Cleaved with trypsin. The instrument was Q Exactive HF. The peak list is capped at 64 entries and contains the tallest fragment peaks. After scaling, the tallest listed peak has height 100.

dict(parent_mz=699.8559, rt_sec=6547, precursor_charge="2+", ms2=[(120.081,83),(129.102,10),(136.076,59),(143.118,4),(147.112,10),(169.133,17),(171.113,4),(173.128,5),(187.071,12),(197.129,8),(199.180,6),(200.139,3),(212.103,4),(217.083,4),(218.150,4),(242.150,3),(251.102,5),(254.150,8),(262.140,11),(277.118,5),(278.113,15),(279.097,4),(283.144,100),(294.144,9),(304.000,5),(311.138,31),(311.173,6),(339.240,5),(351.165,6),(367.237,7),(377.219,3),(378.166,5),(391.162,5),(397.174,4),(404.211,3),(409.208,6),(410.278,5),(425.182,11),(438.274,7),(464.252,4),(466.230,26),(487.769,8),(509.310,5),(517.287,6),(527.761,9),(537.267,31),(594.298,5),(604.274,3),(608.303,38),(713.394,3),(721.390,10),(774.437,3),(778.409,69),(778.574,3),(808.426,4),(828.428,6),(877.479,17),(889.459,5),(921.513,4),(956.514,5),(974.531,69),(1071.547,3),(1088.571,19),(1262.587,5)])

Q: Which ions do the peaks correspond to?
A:
| m/z | ion |
|---|---|
| 147.11 | y1 |
| 262.14 | y2 |
| 409.21 | y3 |
| 466.23 | y4 |
| 537.27 | y5 |
| 608.30 | y6 |
| 721.39 | y7 |
| 778.41 | y8 |
| 877.48 | y9 |
| 974.53 | y10 |
| 487.77 | y10++ |
| 1088.57 | y11 |
| 311.14 | b2 |
| 425.18 | b3 |
| 129.10 | y1-H2O |
| 956.51 | y10-H2O |
| 1071.55 | y11-NH3 |
| 604.27 | b5-NH3 |
| 283.14 | a2 |
| 143.12 | internal GL-CO |
| 169.13 | internal PV-CO |
| 171.11 | internal GL |
| 197.13 | internal PV |
| 212.10 | internal NP |
| 242.15 | internal GLA |
| 254.15 | internal PVG |
| 278.11 | internal YN |
| 311.17 | internal NPV |
| 367.24 | internal PVGL |
| 391.16 | internal AGFD |
| 438.27 | internal PVGLA |
| 509.31 | internal PVGLAA |
| 120.08 | imm. F |
| 136.08 | imm. Y |

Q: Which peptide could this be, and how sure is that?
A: FYNPVGLAAGFDK, 0.99

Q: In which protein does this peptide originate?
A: Dihydroorotate dehydrogenase (quinone) (pyrD, A0AAI8MMI6), residues 60 to 72.

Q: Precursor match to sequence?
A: Theoretical m/z 699.8563; mass error -0.5 ppm.

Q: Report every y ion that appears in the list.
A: y1, y2, y3, y4, y5, y6, y7, y8, y9, y10 and y11.

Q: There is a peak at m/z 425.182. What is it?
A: That's b3 at m/z 425.182, in other words the first 3 residues (FYN), charge 1+.